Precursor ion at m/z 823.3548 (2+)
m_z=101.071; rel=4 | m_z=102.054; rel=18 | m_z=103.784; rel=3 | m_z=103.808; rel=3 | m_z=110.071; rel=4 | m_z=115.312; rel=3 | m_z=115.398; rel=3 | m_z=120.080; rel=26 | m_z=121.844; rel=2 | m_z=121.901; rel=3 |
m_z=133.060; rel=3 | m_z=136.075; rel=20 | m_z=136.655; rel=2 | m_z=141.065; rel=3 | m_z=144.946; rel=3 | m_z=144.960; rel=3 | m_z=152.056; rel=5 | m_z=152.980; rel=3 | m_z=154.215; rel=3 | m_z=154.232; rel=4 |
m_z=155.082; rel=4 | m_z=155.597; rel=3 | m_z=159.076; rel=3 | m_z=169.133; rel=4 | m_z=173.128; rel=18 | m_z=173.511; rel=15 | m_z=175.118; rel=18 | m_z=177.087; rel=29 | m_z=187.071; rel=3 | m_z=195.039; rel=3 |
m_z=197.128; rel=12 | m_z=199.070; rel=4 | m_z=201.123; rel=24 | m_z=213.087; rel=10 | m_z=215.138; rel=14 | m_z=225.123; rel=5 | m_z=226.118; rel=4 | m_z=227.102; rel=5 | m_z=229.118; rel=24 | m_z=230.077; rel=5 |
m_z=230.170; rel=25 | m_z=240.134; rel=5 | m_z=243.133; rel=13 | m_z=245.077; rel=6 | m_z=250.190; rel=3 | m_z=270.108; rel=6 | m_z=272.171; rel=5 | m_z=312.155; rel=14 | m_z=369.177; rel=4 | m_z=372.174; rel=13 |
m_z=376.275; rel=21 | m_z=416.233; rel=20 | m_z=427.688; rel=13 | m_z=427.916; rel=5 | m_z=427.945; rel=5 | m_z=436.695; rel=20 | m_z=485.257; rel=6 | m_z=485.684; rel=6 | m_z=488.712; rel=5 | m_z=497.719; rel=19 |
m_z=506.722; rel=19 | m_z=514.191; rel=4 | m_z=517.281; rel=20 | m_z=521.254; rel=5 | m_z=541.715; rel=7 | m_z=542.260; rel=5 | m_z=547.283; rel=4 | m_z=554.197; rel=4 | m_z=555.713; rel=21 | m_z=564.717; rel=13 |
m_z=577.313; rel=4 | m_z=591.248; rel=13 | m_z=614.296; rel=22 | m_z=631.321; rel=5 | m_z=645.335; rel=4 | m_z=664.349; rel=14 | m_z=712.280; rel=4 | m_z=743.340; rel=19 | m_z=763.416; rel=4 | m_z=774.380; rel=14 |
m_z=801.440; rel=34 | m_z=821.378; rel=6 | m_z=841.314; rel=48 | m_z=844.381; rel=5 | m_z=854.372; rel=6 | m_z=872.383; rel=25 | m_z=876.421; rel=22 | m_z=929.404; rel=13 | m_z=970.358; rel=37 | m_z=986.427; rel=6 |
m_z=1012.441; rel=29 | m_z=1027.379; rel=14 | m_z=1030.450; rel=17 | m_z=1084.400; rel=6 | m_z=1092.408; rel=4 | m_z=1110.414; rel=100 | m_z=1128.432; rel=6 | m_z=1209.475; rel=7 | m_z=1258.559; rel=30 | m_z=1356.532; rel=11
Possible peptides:
1. [+229.1629]-ADS[+79.9663]EEEGTVELSA - very high
Calculated mass: 1644.6970 Da | Precursor mass error: -1.2 ppm | Explained intensity: 39% | Backbone bonds with an ion: 8 of 12 | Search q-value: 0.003 | Protein's organism: Homo sapiens | Precursor neutral mass: 1644.695 Da
Labelled peaks: 102.05 [imm. E]; 159.08 [y2-H2O]; 177.09 [y2]; 230.17 [whole tag]; 416.23 [b2]; 485.26 [b3-H3PO4]; 614.30 [b4-H3PO4]; 712.28 [b4]; 743.34 [b5-H3PO4]; 841.31 [b5]; 872.38 [b6-H3PO4]; 929.40 [b7-H3PO4]; 970.36 [b6]; 1027.38 [b7]; 1030.45 [b8-H3PO4]; 1110.41 [b8-H2O]; 1128.43 [b8]; 1209.48 [b9-H2O]; 1258.56 [b10-H3PO4]; 1356.53 [b10]

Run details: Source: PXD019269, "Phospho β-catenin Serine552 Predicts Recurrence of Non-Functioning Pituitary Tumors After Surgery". The sample was prepared from Homo sapiens. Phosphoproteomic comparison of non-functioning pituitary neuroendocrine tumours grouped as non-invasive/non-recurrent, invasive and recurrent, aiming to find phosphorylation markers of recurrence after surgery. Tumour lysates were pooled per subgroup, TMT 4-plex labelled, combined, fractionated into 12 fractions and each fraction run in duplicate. SDS lysis of frozen tumour tissue, pooling per subgroup, trypsin digestion, TMT 4-plex labelling, basic pH RP fractionation into 12 fractions, TiO2 phosphopeptide enrichment; nanoLC-MS/MS on Orbitrap Fusion/Velos, HCD, data-dependent. Sample details: material: pituitary tumour tissue; clinical group: non-functioning pituitary tumour; extract: TiO2 phosphopeptide enrichment; tmt channels: non-invasive/non-recurrent (126), invasive (127, 129), recurrent (130); fraction: bRPLC fraction 5. Digest: trypsin. Spectra were acquired by HCD fragmentation.